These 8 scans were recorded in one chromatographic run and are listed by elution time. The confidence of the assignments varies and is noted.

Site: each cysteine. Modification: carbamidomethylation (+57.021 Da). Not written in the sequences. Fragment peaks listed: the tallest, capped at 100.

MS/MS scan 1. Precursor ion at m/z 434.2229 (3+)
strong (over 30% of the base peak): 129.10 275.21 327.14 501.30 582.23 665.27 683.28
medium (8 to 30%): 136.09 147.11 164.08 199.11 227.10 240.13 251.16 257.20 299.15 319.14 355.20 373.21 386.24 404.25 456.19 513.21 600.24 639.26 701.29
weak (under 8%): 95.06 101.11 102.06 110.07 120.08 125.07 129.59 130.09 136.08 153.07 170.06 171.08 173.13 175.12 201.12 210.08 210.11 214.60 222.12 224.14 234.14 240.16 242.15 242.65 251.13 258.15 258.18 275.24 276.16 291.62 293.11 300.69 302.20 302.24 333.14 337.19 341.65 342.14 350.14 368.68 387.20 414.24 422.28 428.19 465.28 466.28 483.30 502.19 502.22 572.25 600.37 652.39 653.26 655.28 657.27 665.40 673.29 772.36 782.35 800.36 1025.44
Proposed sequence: [+26.0157]-HYEGSTVPEKK
Confidence: strong, 90%
Other contenders: none
Calculated monoisotopic mass: 1299.6459 Da | Order not fixed by the main ion series: none
Peak labels: 101.11 -> immonium K | 102.06 -> immonium E | 110.07 -> immonium H | 129.10 -> y1-H2O | 129.59 -> y2-NH3(2+) | 130.09 -> y1-NH3 | 136.08 -> immonium Y | 136.09 -> a1 | 147.11 -> y1 | 164.08 -> b1 | 173.13 -> internal-TV-CO | 199.11 -> internal-PE-CO | 201.12 -> internal-TV | 227.10 -> internal-PE | 240.13 -> internal-EK-H2O | 242.15 -> y4-H2O(2+) | 251.16 -> y4(2+) | 257.20 -> y2-H2O | 258.15 -> internal-EK | 275.21 -> y2 | 291.62 -> b5-H2O(2+) | 293.11 -> internal-YE | 299.15 -> a2 | 300.69 -> y5(2+) | 327.14 -> b2 | 337.19 -> internal-PEK-H2O | 342.14 -> b6-H2O(2+) | 350.14 -> internal-YEG | 355.20 -> internal-PEK | 386.24 -> y3-H2O | 404.25 -> y3 | 414.24 -> y8-H2O(2+) | 428.19 -> a3 | 456.19 -> b3 | 483.30 -> y4-H2O | 501.30 -> y4 | 513.21 -> b4 | 572.25 -> a5 | 582.23 -> b5-H2O | 600.24 -> b5 | 600.37 -> y5 | 673.29 -> a6 | 683.28 -> b6-H2O | 701.29 -> b6 | 772.36 -> a7 | 782.35 -> b7-H2O | 800.36 -> b7

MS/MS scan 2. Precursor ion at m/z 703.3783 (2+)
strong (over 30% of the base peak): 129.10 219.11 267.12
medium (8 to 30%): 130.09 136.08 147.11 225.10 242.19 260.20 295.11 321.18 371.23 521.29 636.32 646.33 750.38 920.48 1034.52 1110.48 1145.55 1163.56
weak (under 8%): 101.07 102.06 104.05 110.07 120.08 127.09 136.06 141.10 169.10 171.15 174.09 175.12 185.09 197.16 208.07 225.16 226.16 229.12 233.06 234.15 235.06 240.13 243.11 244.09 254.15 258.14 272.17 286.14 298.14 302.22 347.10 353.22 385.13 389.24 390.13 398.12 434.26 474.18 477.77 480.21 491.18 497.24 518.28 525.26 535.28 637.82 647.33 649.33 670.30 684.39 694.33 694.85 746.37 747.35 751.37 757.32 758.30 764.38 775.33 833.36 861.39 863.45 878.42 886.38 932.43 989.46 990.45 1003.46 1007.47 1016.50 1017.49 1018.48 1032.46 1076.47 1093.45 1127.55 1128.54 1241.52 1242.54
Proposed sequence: LKENGLTMEELK isolated at M+1
Confidence: very strong, 99%
Other contenders: none
Calculated monoisotopic mass: 1403.7330 Da | Protein match: C4b-binding protein beta chain (C4BPB, A0A384BLY4) | Protein positions: 229-240 | Order not fixed by the main ion series: none
Peak labels: 102.06 -> immonium E | 104.05 -> immonium M | 129.10 -> y1-H2O | 130.09 -> y1-NH3 | 147.11 -> y1 | 225.16 -> b2-NH3 | 242.19 -> b2 | 260.20 -> y2 | 353.22 -> b3-H2O | 371.23 -> b3 | 389.24 -> y3 | 390.13 -> internal-MEE | 491.18 -> internal-TMEE | 518.28 -> y4 | 525.26 -> b5-NH3 | 637.82 -> y11-NH3(2+) | 646.33 -> y11(2+) | 649.33 -> y5 | 750.38 -> y6 | 863.45 -> y7 | 920.48 -> y8 | 1017.49 -> y9-NH3 | 1034.52 -> y9 | 1128.54 -> b10-NH3 | 1145.55 -> b10 | 1163.56 -> y10

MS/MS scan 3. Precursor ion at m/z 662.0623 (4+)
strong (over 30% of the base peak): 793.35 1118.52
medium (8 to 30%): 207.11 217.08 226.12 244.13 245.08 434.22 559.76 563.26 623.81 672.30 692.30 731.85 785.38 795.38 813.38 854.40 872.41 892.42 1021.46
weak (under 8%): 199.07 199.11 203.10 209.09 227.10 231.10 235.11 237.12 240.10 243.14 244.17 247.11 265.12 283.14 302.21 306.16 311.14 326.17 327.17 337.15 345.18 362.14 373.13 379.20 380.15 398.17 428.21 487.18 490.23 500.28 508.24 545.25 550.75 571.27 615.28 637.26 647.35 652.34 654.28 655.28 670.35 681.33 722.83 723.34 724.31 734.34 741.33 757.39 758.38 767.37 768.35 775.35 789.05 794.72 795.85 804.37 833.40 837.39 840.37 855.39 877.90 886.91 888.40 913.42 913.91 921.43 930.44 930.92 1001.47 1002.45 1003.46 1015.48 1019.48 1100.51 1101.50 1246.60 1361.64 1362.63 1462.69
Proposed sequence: DEQNKGLSFYTDKPEVTEEQMR isolated at M+1
Confidence: very strong, 99%
Other contenders: none
Calculated monoisotopic mass: 2643.2123 Da | Order not fixed by the main ion series: D1-E2, M21-R22
Peak labels: 199.11 -> internal-PE-CO | 203.10 -> internal-TE-CO | 207.11 -> internal-SF-CO | 209.09 -> internal-PE-H2O | 217.08 -> a2 | 227.10 -> internal-PE | 231.10 -> internal-TE | 235.11 -> internal-SF | 237.12 -> internal-YT-CO | 243.14 -> internal-NK | 244.13 -> internal-DK | 245.08 -> b2 | 247.11 -> internal-YT-H2O | 265.12 -> internal-YT | 283.14 -> internal-FY-CO | 306.16 -> y2 | 311.14 -> internal-FY | 326.17 -> internal-PEV | 327.17 -> internal-TDK-H2O | 345.18 -> internal-TDK | 362.14 -> internal-YTD-H2O | 373.13 -> b3 | 380.15 -> internal-YTD | 398.17 -> internal-SFY | 434.22 -> y3 | 487.18 -> b4 | 508.24 -> internal-YTDK | 545.25 -> y4-H2O | 550.75 -> y9-H2O(2+) | 559.76 -> y9(2+) | 563.26 -> y4 | 615.28 -> b5 | 623.81 -> y10(2+) | 654.28 -> b6-H2O | 655.28 -> b6-NH3 | 672.30 -> b6 | 681.33 -> y11(2+) | 692.30 -> y5 | 722.83 -> y12-H2O(2+) | 723.34 -> y12-NH3(2+) | 731.85 -> y12(2+) | 767.37 -> b7-H2O | 768.35 -> b7-NH3 | 775.35 -> y6-H2O | 785.38 -> b7 | 793.35 -> y6 | 804.37 -> y13-H2O(2+) | 813.38 -> y13(2+) | 854.40 -> b8-H2O | 855.39 -> b8-NH3 | 872.41 -> b8 | 877.90 -> y14-H2O(2+) | 886.91 -> y14(2+) | 892.42 -> y7 | 921.43 -> y15-H2O(2+) | 930.44 -> y15(2+) | 1001.47 -> b9-H2O | 1002.45 -> b9-NH3 | 1003.46 -> y8-H2O | 1015.48 -> y17(2+) | 1019.48 -> b9 | 1021.46 -> y8 | 1100.51 -> y9-H2O | 1101.50 -> y9-NH3 | 1118.52 -> y9 | 1246.60 -> y10 | 1361.64 -> y11 | 1462.69 -> y12

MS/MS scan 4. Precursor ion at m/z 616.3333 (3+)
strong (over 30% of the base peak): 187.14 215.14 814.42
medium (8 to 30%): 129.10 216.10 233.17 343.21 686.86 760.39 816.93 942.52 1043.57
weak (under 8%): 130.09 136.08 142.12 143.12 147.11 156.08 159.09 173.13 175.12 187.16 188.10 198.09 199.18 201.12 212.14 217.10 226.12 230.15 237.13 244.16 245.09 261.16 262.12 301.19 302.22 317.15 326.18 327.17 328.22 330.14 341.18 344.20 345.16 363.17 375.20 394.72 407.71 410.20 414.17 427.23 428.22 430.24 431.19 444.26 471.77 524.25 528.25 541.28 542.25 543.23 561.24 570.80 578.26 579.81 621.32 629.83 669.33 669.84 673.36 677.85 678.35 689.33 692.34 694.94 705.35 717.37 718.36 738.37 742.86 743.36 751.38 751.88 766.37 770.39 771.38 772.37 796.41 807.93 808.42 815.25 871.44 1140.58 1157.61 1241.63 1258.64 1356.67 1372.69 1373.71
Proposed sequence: unknown

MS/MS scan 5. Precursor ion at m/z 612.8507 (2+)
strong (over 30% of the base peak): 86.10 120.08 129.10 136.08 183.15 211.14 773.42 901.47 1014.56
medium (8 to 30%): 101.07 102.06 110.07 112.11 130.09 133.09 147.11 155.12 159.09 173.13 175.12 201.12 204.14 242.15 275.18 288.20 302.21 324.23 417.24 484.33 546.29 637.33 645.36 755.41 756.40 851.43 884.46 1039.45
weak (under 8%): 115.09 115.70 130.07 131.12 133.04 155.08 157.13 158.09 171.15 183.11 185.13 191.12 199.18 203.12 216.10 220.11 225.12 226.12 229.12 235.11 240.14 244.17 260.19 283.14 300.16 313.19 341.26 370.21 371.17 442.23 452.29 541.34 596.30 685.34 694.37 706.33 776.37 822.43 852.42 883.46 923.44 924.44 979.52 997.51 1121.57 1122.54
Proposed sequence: [+26.0157]-ALLQQVEELR
Confidence: strong, 85%
Other contenders: none
Calculated monoisotopic mass: 1223.6874 Da | Order not fixed by the main ion series: A1-L2
Peak labels: 86.10 -> immonium L/I | 101.07 -> immonium Q | 102.06 -> immonium E | 158.09 -> y1-NH3 | 175.12 -> y1 | 183.15 -> a2 | 201.12 -> internal-VE-CO | 211.14 -> b2 | 229.12 -> internal-VE | 242.15 -> internal-LQ | 288.20 -> y2 | 324.23 -> b3 | 370.21 -> internal-LQQ | 417.24 -> y3 | 442.23 -> y7-H2O(2+) | 452.29 -> b4 | 546.29 -> y4 | 645.36 -> y5 | 755.41 -> y6-H2O | 756.40 -> y6-NH3 | 773.42 -> y6 | 883.46 -> y7-H2O | 884.46 -> y7-NH3 | 901.47 -> y7 | 1014.56 -> y8

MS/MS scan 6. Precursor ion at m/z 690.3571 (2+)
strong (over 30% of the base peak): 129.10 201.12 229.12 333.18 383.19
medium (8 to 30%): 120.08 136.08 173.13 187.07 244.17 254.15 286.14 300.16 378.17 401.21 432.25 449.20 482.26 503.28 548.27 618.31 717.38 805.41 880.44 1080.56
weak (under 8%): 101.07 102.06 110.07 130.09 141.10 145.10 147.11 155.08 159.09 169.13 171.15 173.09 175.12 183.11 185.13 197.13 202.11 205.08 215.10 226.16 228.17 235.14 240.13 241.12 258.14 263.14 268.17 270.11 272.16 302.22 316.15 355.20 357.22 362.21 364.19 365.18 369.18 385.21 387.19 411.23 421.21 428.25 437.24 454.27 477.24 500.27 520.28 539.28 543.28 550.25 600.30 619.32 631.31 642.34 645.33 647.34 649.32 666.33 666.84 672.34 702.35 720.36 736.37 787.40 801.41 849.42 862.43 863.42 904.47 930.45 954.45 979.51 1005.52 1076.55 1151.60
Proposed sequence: DLATVYVDAVKEG
Confidence: very strong, 99%
Other contenders: none
Calculated monoisotopic mass: 1378.6980 Da | Order not fixed by the main ion series: D1-L2, E12-G13
Peak labels: 102.06 -> immonium E | 136.08 -> immonium Y | 145.10 -> internal-AT-CO | 155.08 -> internal-AT-H2O | 173.09 -> internal-AT | 185.13 -> internal-LA | 187.07 -> y2-H2O | 201.12 -> a2 | 205.08 -> y2 | 215.10 -> internal-VD | 228.17 -> internal-VK | 229.12 -> b2 | 235.14 -> internal-VY-CO | 240.13 -> internal-KE-H2O | 258.14 -> internal-KE | 263.14 -> internal-VY | 272.16 -> a3 | 286.14 -> internal-VDA | 300.16 -> b3 | 316.15 -> y3-NH3 | 333.18 -> y3 | 362.21 -> internal-VYV | 364.19 -> internal-TVY | 378.17 -> internal-YVD | 383.19 -> b4-H2O | 385.21 -> internal-VDAV | 401.21 -> b4 | 428.25 -> internal-AVKE | 432.25 -> y4 | 449.20 -> internal-YVDA | 477.24 -> internal-VYVD | 482.26 -> b5-H2O | 500.27 -> b5 | 503.28 -> y5 | 600.30 -> y6-H2O | 618.31 -> y6 | 645.33 -> b6-H2O | 717.38 -> y7 | 862.43 -> y8-H2O | 863.42 -> y8-NH3 | 880.44 -> y8 | 930.45 -> b9-H2O | 979.51 -> y9 | 1080.56 -> y10 | 1151.60 -> y11

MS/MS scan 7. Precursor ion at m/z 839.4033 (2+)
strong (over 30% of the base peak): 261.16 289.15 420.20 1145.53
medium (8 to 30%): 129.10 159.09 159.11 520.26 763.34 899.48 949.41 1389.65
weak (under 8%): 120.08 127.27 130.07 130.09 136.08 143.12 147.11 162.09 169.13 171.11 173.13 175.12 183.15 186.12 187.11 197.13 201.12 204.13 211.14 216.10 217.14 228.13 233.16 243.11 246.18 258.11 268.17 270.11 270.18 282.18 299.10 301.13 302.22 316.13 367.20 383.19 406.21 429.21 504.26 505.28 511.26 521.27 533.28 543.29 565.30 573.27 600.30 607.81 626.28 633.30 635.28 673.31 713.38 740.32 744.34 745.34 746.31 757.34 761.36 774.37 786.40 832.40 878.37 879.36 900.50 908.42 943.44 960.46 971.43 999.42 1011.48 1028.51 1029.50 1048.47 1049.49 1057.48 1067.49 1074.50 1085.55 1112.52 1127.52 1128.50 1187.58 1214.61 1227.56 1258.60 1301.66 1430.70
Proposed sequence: [+26.0157]-YVMLPVADQDNCVK
Confidence: strong, 85%
Other contenders: none
Calculated monoisotopic mass: 1676.7902 Da | Order not fixed by the main ion series: Y1-V2
Peak labels: 129.10 -> y1-H2O | 130.09 -> y1-NH3 | 136.08 -> immonium Y | 143.12 -> internal-VA-CO | 147.11 -> y1 | 162.09 -> a1 | 169.13 -> internal-PV-CO | 171.11 -> internal-VA | 183.15 -> internal-LP-CO | 197.13 -> internal-PV | 211.14 -> internal-LP | 246.18 -> y2 | 261.16 -> a2 | 268.17 -> internal-PVA | 289.15 -> b2 | 383.19 -> internal-PVAD | 406.21 -> y3 | 420.20 -> b3 | 520.26 -> y4 | 533.28 -> b4 | 573.27 -> y10(2+) | 626.28 -> internal-PVADQD | 635.28 -> y5 | 746.31 -> y6-NH3 | 763.34 -> y6 | 878.37 -> y7 | 949.41 -> y8 | 1048.47 -> y9 | 1127.52 -> y10-H2O | 1128.50 -> y10-NH3 | 1145.53 -> y10 | 1258.60 -> y11 | 1389.65 -> y12

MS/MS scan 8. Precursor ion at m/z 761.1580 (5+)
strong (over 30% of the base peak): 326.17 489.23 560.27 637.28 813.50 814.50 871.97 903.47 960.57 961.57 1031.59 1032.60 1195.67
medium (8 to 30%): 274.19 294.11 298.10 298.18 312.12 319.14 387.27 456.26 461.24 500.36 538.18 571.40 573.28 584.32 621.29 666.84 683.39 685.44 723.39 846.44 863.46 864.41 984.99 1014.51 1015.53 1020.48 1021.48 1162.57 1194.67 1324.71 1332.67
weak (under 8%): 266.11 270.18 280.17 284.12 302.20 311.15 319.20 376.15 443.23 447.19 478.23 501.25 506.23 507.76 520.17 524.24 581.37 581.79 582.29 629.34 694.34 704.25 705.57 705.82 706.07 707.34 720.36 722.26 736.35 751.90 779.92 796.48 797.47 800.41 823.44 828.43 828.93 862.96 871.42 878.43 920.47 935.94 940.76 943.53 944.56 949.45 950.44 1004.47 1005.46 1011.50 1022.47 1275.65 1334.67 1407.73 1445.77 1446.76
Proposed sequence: GKWEKPFEAEHTSVEDFHVDEHTTVQVP[+15.9949]MMSR isolated at M+2
Confidence: very weak, 20%
Other contenders: GKWEKPFEAEHTSVEDFHVDEHTTVQVPM[+15.9949]MSR isolated at M+2 - very weak, 20%; GKWEKPFEAEHTSVEDFHVDEHTTVQVPMM[+15.9949]SR isolated at M+2 - very weak, 20%
The site of the modification is ambiguous.
Peak labels, assuming the first: 319.14 -> y5(2+) | 501.25 -> b4 | 506.23 -> y4-H2O | 524.24 -> y4 | 629.34 -> b5 | 637.28 -> y5 | 707.34 -> y12-H2O(2+) | 736.35 -> y6 | 864.41 -> y7 | 878.43 -> b15(2+) | 935.94 -> b16(2+)

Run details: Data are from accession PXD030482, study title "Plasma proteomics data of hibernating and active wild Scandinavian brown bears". Origin (species): Ursus arctos arctos. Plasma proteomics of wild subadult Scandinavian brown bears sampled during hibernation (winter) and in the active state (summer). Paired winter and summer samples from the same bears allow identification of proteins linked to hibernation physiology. Conditions of this sample: material: blood plasma (EDTA); extract: 50K MWCO filter permeate. The digest was prepared with trypsin. Fragmentation was carried out by HCD, with Q Exactive HF as the instrument.